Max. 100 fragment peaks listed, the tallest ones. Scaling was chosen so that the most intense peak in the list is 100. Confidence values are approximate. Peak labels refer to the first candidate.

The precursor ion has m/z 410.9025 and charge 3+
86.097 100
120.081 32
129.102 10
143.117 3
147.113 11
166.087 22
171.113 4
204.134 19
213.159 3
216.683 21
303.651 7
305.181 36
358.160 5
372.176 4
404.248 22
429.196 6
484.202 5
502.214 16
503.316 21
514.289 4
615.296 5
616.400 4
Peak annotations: [(147.113, "y1 +K"), (204.134, "y2 +G"), (305.181, "y3 +T"), (404.248, "y4 +V"), (503.316, "y5 +V"), (616.400, "y6 +L"), (502.214, "b5"), (615.296, "b6 +I"), (129.102, "y1-H2O"), (484.202, "b5-H2O"), (143.117, "GI-CO internal"), (171.113, "GI internal"), (213.159, "LV internal"), (358.160, "IED internal"), (86.097, "imm L/I")]
Putative IDs:
1) SGIEDILVVTGK 0.99
PTMs: none
Molecular formula: C54H95N13O19
Calculated monoisotopic mass: 1229.6867 Da
Precursor error: -0.8 ppm
Intensity explained: 74%
Bond coverage: 7 of 11
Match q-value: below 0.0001
Species: Streptococcus mutans
Order not shown by the fragments: S1-D5

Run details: The sample is from Streptococcus mutans serotype C. Sample details: material: cytoplasmic membrane; medium: Terleckyj defined medium; genotype: srtA deletion. The digesting enzyme was trypsin. Source instrument: Q Exactive HF.